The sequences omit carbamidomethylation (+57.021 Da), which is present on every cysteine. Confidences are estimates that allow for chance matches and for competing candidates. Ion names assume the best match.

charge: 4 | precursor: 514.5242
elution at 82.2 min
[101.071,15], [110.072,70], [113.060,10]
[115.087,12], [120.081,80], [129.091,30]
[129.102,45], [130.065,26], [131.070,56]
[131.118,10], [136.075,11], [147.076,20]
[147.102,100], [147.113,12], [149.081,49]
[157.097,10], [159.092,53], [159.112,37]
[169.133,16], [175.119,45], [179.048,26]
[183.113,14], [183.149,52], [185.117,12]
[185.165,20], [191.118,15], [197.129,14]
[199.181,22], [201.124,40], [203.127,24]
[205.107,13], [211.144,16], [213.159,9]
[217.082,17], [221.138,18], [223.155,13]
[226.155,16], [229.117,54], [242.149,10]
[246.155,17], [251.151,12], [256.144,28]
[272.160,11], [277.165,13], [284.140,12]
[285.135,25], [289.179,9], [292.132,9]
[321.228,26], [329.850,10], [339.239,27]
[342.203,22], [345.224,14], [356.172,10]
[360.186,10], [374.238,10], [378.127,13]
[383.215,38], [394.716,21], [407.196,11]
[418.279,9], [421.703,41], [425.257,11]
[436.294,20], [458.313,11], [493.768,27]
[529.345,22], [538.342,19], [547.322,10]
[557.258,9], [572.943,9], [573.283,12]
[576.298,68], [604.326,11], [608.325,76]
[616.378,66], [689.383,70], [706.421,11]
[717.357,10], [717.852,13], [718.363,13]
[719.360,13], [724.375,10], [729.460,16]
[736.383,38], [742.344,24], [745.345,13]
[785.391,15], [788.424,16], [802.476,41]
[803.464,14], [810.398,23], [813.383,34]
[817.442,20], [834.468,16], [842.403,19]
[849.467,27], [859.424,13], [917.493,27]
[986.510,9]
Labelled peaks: y1 +R at 175.119; y2 +A at 246.155; y3 +H at 383.215; y4++ +Q at 256.144; y5 +P at 608.325; y6 +Q at 736.383; y7 +I at 849.467; y8++ +H at 493.768; y12++ at 717.357; y13++ +W at 810.398; y14+++ +P at 572.943; b2 +KP at 226.155; b3 +L at 339.239; b4 +P at 436.294; b12++ at 724.375; y6-NH3 at 719.360; y6-NH3++ at 360.186; b3-H2O at 321.228; b4-H2O at 418.279; internal-AFH at 356.172; imm(Q) at 101.071; imm(H) at 110.072; imm(F) at 120.081; imm(W) at 159.092; y14+++ isotope at 573.283; y12++ isotope at 717.852
Proposed sequence: KPLPWNDAFHIQPQHAR
Reliability: very high
Calculated mass: 2054.0599 Da
Bond coverage: 12 of 16
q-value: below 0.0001
Protein match: Tyrosine specific protein phosphatases domain-containing protein (CHLRE_07g325724v5, A0A2K3DJD8)
Location: 361-377
Taxon: Chlamydomonas reinhardtii
Measured neutral mass: 2054.068 Da
Order not fixed by the main ion series: K1-P2, N6-F9

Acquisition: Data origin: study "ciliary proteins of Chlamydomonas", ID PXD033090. Derived from Chlamydomonas reinhardtii. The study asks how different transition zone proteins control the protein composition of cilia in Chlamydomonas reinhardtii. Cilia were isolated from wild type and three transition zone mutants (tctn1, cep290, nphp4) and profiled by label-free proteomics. Conditions of this sample: strain: 21gr (CC-1690, mt+); genotype: wild type; material: cilia. Enzyme: trypsin. Acquired on Q Exactive HF with HCD.